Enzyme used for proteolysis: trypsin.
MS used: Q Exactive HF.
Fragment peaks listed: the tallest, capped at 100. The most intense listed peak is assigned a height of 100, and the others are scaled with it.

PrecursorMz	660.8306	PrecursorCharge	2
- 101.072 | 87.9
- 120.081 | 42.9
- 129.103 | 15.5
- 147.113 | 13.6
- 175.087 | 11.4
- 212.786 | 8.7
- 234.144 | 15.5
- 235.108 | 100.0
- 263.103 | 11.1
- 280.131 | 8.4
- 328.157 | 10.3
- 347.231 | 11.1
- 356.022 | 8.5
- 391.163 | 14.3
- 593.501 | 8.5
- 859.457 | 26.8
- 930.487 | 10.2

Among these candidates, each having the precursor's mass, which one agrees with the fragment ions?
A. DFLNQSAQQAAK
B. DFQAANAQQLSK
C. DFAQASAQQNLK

(B)
The b and y ion matches total 2 for A, 7 for B and 3 for C.

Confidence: 0.99
Peak identities: {"a2": 235.11, "Q immonium": 101.07, "F immonium": 120.08, "y8": 859.46, "y1-H2O": 129.10, "y2": 234.14, "b3": 391.16, "y1": 147.11, "b2": 263.10, "y3": 347.23, "y9": 930.49}